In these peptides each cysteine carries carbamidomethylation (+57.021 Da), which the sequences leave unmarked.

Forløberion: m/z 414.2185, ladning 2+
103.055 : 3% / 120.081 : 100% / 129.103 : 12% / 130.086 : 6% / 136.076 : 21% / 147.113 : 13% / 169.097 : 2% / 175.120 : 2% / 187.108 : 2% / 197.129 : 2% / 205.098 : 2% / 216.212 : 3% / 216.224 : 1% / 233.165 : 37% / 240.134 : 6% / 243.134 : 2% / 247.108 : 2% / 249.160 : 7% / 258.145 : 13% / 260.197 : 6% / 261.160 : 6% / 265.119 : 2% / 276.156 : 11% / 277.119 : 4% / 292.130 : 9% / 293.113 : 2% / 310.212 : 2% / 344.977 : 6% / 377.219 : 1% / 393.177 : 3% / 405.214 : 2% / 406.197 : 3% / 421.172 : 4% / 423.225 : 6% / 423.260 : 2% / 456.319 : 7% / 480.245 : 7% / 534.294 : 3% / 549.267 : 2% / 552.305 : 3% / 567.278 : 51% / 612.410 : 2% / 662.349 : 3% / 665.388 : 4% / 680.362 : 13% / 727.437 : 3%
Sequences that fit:
* FLSGFEK, probability 0.99
Modifications: none
Calculated mass: 826.4225 Da
Intensity explained: 76%
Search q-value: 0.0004
Neutral mass: 826.422 Da
Stretches of unproven order: none
Marked peaks:
immonium F	120.081
y_1-H2O	129.103
y_1-NH3	130.086
y_1	147.113
GF internal	205.098
a_2	233.165
y_2-H2O	258.145
b_2	261.160
y_2	276.156
FE internal	277.119
SGF internal	292.130
a_4	377.219
b_4	405.214
y_3-NH3	406.197
SGFE internal	421.172
y_3	423.225
y_4	480.245
y_5-H2O	549.267
y_5	567.278
y_6-H2O	662.349
y_6	680.362

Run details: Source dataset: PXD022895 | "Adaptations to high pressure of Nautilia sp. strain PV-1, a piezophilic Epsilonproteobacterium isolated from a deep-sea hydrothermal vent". The sample is from Nautilia sp. PV-1. Experimental condition: strain: PV-1; material: cells; genome: NZ_CP026530. Proteins were subjected to digestion with trypsin. Acquisition was done on Q Exactive HF.